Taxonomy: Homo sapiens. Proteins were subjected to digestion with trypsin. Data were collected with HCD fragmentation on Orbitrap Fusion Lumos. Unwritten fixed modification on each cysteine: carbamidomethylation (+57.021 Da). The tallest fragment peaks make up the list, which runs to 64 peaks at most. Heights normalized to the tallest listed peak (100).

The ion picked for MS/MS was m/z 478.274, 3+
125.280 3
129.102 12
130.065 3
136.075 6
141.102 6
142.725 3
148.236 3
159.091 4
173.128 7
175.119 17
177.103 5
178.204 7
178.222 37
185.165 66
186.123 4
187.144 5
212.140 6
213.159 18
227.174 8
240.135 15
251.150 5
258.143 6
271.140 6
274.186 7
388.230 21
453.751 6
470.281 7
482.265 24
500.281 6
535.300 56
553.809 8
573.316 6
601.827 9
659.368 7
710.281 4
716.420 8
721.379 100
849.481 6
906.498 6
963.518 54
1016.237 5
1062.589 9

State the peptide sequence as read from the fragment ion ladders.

With m/z 478.274 and charge 3+, the precursor has a neutral mass of 1431.800 Da.

From the C-terminus, the y series, with water plus one proton (19.018) as its origin:
y1 175.119: +156.101 = R
y2 274.186: +99.067 = V
y3 388.230: +114.044 = N
y4 535.300: +147.070 = F
y5 721.379: +186.079 = W
y? 963.518: +242.139 = tentatively E + L/I, or K + N, order unknown
y? 1062.589: +99.071 = V
End of the y ladder to MH+: 370.22 = a stretch that the mass alone does not identify

Result: [370.22]V[242.139]WFNVR, incomplete where a mass is shown.

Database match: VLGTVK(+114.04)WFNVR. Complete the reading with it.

The gap of 370.22 is VLGT, calculated 370.222.
The gap of 242.139 is K(+114.04), calculated 242.138.
Whole peptide: calculated 1431.799 Da, measured 1431.800.

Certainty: 99%
What each peak is: 159.091 imm(W); 175.119 y1; 185.165 a2; 213.159 b2; 240.135 int(GTV-H2O); 258.143 int(GTV); 274.186 y2; 388.230 y3; 482.265 y6++; 500.281 int(GTVK(+114.04)); 535.300 y4; 573.316 y8-H2O++; 601.827 y9-H2O++; 721.379 y5; 963.518 y6; 1062.589 y7